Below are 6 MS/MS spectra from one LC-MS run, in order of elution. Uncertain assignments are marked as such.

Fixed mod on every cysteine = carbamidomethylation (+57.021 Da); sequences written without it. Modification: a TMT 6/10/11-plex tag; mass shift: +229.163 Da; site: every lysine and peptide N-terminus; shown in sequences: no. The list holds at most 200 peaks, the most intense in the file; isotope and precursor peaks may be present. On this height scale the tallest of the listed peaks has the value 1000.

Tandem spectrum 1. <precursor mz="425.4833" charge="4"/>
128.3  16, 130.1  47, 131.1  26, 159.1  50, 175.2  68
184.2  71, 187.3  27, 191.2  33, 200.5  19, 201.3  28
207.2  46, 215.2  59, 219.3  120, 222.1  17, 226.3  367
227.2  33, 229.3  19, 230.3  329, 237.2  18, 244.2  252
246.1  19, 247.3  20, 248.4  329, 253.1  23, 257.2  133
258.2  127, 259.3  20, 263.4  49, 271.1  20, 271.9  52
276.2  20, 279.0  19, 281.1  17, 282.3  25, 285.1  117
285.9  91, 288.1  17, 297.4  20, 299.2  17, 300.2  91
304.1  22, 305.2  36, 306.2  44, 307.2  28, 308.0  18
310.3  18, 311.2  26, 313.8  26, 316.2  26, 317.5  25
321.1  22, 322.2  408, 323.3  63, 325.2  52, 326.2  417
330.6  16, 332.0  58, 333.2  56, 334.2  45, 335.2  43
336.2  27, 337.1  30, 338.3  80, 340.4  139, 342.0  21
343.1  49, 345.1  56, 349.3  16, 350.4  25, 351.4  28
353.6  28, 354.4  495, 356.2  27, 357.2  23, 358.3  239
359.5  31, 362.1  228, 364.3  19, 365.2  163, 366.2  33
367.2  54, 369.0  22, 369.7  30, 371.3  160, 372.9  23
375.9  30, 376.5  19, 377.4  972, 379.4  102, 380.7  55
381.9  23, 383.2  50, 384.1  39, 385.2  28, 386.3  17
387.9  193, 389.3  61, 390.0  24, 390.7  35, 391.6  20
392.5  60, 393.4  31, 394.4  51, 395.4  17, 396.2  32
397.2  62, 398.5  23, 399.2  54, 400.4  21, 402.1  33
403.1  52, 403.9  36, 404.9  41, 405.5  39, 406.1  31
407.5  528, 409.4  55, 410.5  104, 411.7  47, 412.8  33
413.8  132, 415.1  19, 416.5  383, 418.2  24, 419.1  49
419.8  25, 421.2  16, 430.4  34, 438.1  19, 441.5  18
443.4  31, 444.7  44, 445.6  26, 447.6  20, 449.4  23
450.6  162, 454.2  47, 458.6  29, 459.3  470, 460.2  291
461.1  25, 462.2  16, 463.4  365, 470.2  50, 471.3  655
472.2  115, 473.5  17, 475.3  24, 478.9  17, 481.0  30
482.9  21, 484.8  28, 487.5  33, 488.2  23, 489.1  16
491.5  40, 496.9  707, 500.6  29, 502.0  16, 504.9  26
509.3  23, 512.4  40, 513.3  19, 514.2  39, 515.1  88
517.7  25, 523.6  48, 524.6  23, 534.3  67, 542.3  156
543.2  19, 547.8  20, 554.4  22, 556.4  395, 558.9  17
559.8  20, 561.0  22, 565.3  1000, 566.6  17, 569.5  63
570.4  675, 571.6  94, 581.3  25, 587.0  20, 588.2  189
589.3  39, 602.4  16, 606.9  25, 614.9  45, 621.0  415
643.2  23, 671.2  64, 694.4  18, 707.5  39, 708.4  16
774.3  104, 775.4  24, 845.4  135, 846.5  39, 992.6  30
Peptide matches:
* QLVHFAWEHFR, 99%
Precursor error: +2.8 ppm
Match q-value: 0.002
Species: Homo sapiens
Ion assignments: 159.1 -> immonium W; 175.2 -> y1; 230.3 -> y3^2; 322.2 -> y2; 354.4 -> b4^2; 358.3 -> b1; 359.5 -> b1 M+1; 377.4 -> y8^3; 387.9 -> y5^2; 410.5 -> y9^3; 459.3 -> y3; 463.4 -> b6^2; 471.3 -> b2; 472.2 -> b2 M+1; 496.9 -> y7^2; 542.3 -> a3; 556.4 -> b7^2; 565.3 -> y8^2; 570.4 -> b3; 588.2 -> y4; 589.3 -> y4 M+1; 621.0 -> b8^2; 774.3 -> y5; 775.4 -> y5 M+1; 845.4 -> y6; 846.5 -> y6 M+1

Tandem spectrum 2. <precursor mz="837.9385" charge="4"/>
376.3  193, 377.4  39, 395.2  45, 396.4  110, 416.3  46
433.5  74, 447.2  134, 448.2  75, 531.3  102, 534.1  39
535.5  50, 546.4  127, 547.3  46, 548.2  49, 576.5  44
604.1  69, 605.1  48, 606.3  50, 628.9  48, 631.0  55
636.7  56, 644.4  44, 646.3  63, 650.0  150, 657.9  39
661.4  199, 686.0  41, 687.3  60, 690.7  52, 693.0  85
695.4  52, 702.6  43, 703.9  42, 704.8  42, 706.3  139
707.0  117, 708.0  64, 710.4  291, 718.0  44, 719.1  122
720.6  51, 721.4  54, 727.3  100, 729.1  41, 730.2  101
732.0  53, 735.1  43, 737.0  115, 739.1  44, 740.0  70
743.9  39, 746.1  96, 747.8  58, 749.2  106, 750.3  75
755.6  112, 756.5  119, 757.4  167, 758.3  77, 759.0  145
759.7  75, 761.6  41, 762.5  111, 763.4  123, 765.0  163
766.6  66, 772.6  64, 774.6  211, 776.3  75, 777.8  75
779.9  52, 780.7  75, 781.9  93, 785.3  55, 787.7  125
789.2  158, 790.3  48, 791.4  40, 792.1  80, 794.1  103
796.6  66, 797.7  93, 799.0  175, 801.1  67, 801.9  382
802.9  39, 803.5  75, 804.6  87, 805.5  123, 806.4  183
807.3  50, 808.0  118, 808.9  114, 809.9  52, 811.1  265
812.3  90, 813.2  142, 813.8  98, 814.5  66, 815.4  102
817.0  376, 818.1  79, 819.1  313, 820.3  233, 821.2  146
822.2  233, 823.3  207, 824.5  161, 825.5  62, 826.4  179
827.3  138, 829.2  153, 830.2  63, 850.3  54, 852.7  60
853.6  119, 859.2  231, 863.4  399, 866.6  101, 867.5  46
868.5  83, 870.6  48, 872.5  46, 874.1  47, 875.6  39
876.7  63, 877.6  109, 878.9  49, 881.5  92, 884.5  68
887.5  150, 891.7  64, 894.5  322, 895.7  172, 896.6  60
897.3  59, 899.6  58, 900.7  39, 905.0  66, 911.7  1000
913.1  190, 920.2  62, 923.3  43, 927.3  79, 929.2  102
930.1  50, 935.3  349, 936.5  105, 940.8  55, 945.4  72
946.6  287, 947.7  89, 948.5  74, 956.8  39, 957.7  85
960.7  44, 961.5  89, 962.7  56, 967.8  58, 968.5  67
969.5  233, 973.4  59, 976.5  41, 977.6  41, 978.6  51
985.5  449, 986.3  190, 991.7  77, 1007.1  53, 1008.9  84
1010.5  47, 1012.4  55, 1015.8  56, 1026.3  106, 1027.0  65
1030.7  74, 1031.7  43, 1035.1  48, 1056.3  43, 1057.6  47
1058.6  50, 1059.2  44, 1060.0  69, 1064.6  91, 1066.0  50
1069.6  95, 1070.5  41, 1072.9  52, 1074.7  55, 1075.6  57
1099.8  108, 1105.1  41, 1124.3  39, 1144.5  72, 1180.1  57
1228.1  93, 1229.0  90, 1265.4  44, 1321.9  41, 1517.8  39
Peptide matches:
* WVGGQ[Deamidated]HPCFIIAEIGQNHQGDLDVAK, 10%
* WVGGQHPCFIIAEIGQN[Deamidated]HQGDLDVAK, 10%
* WVGGQHPCFIIAEIGQ[Deamidated]NHQGDLDVAK, 10%
Ion assignments for the leading candidate: 376.3 -> y1; 377.4 -> y1 M+1; 416.3 -> b1; 447.2 -> y2; 546.4 -> y3; 547.3 -> y3 M+1; 661.4 -> y4; 707.0 -> b10^2; 756.5 -> y5-H2O; 763.4 -> b11^2; 774.6 -> y5; 799.0 -> b12^2; 801.9 -> b19^3; 819.1 -> y20^3; 863.4 -> b13^2; 935.3 -> b23^3; 946.6 -> y7; 947.7 -> y7 M+1; 1069.6 -> b17^2; 1074.7 -> y8

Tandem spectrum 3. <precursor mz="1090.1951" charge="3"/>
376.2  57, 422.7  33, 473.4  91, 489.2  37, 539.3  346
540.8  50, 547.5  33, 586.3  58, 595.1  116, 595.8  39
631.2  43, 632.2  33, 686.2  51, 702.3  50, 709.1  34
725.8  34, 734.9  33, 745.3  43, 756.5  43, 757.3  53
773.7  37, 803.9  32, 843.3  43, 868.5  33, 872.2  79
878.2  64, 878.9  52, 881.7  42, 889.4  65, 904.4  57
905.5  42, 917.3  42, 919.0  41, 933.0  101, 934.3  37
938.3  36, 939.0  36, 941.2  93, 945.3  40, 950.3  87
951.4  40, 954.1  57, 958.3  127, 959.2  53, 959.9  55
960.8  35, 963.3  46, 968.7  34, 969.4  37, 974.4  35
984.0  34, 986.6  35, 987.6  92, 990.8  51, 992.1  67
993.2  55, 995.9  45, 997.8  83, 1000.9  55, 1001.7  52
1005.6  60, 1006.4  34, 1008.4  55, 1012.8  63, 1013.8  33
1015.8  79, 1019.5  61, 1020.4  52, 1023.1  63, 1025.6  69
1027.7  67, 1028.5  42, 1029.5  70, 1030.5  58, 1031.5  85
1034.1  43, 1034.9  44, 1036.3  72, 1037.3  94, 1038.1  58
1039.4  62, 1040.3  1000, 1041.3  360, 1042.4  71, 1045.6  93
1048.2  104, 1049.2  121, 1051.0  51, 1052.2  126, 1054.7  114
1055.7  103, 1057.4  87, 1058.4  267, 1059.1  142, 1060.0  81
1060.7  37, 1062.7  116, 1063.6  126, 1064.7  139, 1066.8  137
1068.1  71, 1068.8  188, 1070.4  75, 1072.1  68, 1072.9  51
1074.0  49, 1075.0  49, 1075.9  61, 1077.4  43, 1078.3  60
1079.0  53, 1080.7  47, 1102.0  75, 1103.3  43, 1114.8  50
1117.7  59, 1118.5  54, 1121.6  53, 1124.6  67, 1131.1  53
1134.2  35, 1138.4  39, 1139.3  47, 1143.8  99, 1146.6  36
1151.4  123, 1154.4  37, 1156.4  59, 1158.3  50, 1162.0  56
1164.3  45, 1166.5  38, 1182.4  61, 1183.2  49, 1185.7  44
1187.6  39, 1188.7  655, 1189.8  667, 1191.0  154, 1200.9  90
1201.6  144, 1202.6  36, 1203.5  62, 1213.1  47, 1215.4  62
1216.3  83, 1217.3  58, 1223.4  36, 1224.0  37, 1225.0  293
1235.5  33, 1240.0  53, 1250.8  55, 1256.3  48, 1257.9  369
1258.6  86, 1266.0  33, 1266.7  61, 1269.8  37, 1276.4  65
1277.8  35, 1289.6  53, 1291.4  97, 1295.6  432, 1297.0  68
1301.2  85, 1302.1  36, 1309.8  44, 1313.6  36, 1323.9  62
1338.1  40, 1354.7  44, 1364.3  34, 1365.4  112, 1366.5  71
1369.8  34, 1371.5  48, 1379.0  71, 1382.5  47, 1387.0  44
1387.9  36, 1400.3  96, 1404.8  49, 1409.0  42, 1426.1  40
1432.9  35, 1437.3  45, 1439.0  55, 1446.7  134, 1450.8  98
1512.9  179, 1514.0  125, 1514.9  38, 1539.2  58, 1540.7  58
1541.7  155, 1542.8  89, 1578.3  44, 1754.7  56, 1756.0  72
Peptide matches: unknown

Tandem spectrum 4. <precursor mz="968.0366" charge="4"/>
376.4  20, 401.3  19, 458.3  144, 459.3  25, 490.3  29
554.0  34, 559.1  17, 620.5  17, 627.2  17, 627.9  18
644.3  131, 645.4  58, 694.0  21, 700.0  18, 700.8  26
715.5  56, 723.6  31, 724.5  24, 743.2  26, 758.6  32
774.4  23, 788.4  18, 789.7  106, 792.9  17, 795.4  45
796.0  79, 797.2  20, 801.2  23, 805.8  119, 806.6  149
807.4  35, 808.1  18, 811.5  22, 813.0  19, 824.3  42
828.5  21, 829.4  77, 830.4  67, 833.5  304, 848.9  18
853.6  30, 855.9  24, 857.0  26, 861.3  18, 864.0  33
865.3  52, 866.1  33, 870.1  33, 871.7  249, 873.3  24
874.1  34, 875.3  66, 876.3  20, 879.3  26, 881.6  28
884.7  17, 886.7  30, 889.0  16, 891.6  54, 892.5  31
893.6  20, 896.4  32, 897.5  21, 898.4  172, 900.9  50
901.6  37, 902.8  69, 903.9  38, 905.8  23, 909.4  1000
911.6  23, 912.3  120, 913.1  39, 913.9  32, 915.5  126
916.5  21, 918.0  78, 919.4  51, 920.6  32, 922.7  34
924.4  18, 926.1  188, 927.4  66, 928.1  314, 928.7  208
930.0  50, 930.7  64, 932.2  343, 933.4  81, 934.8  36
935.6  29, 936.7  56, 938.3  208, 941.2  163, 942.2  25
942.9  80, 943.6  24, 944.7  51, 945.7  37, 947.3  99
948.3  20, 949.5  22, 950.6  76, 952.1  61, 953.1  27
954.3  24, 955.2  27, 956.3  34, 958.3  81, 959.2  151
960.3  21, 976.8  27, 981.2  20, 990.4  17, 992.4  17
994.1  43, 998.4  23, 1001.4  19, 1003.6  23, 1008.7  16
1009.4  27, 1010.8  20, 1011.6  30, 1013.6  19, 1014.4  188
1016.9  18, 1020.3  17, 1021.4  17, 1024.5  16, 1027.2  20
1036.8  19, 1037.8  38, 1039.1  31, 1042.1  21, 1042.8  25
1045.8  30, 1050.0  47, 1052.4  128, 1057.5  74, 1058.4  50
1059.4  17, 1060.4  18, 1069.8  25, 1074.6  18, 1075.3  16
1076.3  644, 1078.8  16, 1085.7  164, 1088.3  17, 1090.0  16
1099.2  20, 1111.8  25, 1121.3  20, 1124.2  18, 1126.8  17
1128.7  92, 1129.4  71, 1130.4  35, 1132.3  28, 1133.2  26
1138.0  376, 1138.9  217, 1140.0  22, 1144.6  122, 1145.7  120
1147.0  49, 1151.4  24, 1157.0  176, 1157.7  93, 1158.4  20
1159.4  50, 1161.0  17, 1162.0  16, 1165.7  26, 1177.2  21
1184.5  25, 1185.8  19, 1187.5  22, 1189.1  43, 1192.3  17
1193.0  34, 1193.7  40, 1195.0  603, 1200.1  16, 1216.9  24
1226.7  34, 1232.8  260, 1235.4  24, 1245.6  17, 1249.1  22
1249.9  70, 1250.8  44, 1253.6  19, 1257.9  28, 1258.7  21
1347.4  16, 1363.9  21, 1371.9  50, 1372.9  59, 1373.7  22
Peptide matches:
* HVILGTQQFKPN[Deamidated]EFASQINLSVENAWGILR, 45%
* HVILGTQQFKPNEFASQINLSVENAWGILR isolated at M+1, 25%
* HVILGTQ[Deamidated]QFKPNEFASQINLSVENAWGILR, 15%
* HVILGTQQ[Deamidated]FKPNEFASQINLSVENAWGILR, 5%
Species: Homo sapiens
Ion assignments for the leading candidate: 458.3 -> y4; 459.3 -> y4 M+1; 644.3 -> y5; 645.4 -> y5 M+1; 805.8 -> b10^2; 829.4 -> y7; 833.5 -> b18^3; 871.7 -> b19^3; 909.4 -> b20^3; 912.3 -> b12^2; 938.3 -> b21^3; 958.3 -> y8; 1014.4 -> b23^3; 1052.4 -> b24^3; 1057.5 -> y9; 1058.4 -> y9 M+1; 1076.3 -> b25^3; 1085.7 -> b15^2; 1138.0 -> b26^3; 1144.6 -> y10; 1157.0 -> b27^3; 1195.0 -> b28^3

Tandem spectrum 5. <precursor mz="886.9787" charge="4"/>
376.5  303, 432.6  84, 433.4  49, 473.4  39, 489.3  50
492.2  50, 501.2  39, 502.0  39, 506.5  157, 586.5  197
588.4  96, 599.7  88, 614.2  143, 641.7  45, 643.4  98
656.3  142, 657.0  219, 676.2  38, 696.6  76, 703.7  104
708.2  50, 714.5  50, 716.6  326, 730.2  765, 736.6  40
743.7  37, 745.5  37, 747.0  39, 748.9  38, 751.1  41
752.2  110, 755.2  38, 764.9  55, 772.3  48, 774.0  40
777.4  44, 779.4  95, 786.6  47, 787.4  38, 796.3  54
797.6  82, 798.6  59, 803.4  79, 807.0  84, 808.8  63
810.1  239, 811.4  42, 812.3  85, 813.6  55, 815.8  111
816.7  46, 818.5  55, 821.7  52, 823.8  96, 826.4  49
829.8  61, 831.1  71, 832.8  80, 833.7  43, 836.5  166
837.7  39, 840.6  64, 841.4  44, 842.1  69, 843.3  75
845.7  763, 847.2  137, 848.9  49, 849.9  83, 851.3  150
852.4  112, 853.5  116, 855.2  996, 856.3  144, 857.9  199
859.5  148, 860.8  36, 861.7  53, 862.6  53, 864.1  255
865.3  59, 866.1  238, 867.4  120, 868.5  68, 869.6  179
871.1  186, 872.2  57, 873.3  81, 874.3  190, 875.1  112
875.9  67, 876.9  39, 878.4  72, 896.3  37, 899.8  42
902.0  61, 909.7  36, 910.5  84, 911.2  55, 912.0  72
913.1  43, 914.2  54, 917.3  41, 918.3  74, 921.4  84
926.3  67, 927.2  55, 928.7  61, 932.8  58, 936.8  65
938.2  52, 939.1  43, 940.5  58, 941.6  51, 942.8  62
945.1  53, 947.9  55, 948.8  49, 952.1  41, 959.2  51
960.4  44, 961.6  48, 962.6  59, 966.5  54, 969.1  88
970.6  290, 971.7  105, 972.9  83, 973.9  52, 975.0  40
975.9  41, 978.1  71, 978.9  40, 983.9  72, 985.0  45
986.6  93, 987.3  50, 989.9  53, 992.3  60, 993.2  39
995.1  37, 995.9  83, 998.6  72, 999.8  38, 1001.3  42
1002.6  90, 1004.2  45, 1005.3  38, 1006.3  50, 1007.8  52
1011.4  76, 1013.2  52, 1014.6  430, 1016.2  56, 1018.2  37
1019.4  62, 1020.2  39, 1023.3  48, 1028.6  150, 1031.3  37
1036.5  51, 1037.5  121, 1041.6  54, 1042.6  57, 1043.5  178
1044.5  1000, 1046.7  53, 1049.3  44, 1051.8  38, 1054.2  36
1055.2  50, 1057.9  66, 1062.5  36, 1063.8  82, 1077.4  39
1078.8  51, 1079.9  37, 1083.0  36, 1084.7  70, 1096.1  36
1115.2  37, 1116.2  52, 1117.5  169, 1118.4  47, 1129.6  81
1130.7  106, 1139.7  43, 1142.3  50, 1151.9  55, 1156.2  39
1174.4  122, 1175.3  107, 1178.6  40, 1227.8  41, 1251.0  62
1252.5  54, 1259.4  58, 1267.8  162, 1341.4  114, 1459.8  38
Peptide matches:
* EAALHIFWNFPGIFGNQQQHYLDVIK isolated at M+1, 40%
* EAALHIFWNFPGIFGNQQQ[Deamidated]HYLDVIK, 15%
* EAALHIFWNFPGIFGNQQ[Deamidated]QHYLDVIK, 10%
* EAALHIFWNFPGIFGN[Deamidated]QQQHYLDVIK, 10%
Ion assignments for the leading candidate: 376.5 -> y1 or b5^2; 489.3 -> y2; 506.5 -> b7^2; 588.4 -> y3; 599.7 -> b8^2; 614.2 -> b4; 730.2 -> b10^2; 807.0 -> b12^2; 836.5 -> y12^2 or a6; 910.5 -> y13^2 or b21^3; 1043.5 -> y16^2; 1117.5 -> y17^2; 1174.4 -> y18^2

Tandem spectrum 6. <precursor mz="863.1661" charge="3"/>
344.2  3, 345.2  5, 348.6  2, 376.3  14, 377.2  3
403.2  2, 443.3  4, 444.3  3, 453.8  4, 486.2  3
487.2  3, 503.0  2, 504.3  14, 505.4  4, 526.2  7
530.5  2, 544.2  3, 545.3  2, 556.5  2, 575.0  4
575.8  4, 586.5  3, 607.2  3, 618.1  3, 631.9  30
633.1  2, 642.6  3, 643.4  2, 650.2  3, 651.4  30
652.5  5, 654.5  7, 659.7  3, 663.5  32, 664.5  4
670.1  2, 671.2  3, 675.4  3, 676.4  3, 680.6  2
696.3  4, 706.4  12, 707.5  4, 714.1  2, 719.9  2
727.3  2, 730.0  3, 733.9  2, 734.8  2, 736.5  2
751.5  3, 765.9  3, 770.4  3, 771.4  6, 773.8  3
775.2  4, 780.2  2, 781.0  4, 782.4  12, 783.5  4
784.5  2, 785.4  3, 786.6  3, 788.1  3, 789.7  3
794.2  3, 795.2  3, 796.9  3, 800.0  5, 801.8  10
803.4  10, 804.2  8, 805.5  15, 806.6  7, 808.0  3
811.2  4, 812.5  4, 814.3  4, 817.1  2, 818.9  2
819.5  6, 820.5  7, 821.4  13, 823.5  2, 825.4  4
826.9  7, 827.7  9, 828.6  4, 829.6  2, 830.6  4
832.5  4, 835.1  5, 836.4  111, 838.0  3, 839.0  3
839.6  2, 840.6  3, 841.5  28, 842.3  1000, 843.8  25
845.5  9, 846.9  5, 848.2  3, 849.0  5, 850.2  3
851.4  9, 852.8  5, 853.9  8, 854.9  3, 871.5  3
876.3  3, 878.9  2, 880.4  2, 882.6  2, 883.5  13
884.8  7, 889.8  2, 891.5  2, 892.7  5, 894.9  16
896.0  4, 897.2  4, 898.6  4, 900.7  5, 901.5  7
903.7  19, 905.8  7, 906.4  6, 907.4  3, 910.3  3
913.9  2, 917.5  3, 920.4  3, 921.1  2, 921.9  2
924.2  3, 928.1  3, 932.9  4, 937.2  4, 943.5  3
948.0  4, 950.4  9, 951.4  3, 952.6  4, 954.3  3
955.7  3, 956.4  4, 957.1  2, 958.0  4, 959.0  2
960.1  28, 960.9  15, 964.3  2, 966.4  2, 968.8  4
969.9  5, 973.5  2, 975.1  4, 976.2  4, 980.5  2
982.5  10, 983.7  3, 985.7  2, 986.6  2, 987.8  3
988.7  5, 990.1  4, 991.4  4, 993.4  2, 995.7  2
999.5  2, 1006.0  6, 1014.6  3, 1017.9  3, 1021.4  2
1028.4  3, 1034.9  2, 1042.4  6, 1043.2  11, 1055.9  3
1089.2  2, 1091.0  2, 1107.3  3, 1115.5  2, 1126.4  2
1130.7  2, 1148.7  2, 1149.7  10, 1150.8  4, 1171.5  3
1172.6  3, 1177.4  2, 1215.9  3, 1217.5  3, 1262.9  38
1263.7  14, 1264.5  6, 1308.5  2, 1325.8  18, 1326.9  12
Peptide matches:
* NTLIFAVLASIVFM[Oxidation]GWTTK isolated at M+1, 60%
Ion assignments: nothing assigned

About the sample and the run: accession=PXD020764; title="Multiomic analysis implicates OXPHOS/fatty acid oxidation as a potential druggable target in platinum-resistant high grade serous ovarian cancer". The sample is from Homo sapiens. Cell lysates digested, acetyl-lysine peptides enriched with an antibody, TMT-10plex labelled with a pooled bridge channel, analysed by LC-MS/MS on an Orbitrap Fusion. Sample conditions: material: cells; health: high grade serous ovarian cancer; extract: acetyl-lysine peptide enrichment (acetylome); multiplexed conditions: cell line pairs (platinum-sensitive and resistant), carboplatin 8 h, 24 h or vehicle, plus bridge channel. The proteins had been digested by trypsin. MS/MS on Orbitrap Fusion, fragmentation by CID. Expect fragment mass errors of up to 0.5 m/z.